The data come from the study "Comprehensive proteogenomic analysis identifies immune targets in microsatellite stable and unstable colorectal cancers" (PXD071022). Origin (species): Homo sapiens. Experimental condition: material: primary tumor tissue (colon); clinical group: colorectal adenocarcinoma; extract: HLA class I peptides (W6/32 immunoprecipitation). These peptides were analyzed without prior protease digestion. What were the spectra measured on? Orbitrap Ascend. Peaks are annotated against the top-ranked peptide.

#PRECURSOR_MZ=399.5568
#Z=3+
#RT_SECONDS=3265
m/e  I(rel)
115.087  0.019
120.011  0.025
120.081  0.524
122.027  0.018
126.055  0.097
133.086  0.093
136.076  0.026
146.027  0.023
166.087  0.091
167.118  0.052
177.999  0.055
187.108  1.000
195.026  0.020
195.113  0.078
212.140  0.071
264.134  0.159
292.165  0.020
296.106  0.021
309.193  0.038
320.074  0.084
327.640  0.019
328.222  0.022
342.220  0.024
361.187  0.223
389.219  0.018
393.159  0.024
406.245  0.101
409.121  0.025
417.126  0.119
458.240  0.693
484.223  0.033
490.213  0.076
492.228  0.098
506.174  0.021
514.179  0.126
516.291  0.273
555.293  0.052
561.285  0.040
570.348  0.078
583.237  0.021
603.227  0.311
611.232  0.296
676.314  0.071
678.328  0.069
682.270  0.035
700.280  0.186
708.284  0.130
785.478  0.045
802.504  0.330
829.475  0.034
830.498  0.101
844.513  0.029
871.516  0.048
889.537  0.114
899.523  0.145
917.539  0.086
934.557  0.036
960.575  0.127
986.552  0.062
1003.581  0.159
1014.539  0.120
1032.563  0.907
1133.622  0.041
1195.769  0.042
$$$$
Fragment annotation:
  166.087 y1
  570.348 b4
  342.220 b5^2
  830.498 b6
  917.539 b7
  516.291 b8^2
  899.523 b7-H2O
  802.504 a6
  889.537 a7
  120.081 immonium F
Assignment: RKREIFSNF
Confidence in the match: 0.99
Precursor mass error: +2.0 ppm; Share of listed intensity explained: 22%; From protein: Na(+)/H(+) exchange regulatory cofactor NHE-RF2 (NHERF2, Q15599); Protein positions: 329-337; Organism: Homo sapiens; Neutral mass: 1195.649 Da; Residues whose order the peaks leave open: R1-E4